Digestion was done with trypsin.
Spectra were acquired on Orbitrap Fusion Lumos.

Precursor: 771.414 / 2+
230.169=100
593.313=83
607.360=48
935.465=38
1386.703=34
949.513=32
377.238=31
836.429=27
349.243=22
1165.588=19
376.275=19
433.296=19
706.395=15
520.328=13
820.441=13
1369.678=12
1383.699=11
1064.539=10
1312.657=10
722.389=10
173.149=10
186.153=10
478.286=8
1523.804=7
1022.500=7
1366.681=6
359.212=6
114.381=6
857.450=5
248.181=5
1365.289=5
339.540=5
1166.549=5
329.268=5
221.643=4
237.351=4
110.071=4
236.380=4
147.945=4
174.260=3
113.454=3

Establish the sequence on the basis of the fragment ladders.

Given a precursor m/z of 771.414 and a charge of 2+, the neutral mass equals 1540.813 Da.

y series, read from the C-terminus, starting from water plus a proton (19.018):
y1 376.275: +357.257 = K(+229.16)
y2 433.296: +57.021 = G
y3 520.328: +87.032 = S
y4 607.360: +87.032 = S
y5 722.389: +115.029 = D
y6 836.429: +114.040 = N
y7 949.513: +113.084 = L/I
y8 1064.539: +115.026 = D
y9 1165.588: +101.049 = T
Subtract the last y ion from the whole peptide (MH+): 376.23 = F with the terminal +229.16

The b ladder begins at 1.007 (a proton) and is read from the N-terminus:
b1 377.238: +376.231 = F with the terminal +229.16
b2 478.286: +101.048 = T
b3 593.313: +115.027 = D
b4 706.395: +113.082 = L/I
b5 820.441: +114.046 = N
b6 935.465: +115.024 = D
b7 1022.500: +87.035 = S
b9 1166.549: +144.049 = a gap that could be G + S
Interval from the last b ion to the full peptide (MH+ less H2O): 357.26 = K(+229.16)

We match the spectrum to (tmt)-FTDINDSSGK(tmt), calculated mass 1540.814 Da. These steps cannot tell L from I.

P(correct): 0.99
Assigned peaks: whole tag at 230.17, b3 at 593.31, y4 at 607.36, b6 at 935.47, y7 at 949.51, b1 at 377.24, y6 at 836.43, a1 at 349.24, y9 at 1165.59, y1 at 376.28, y2 at 433.30, b4 at 706.40, y3 at 520.33, b5 at 820.44, y8 at 1064.54, y5 at 722.39, b2 at 478.29, b7 at 1022.50, b9 at 1166.55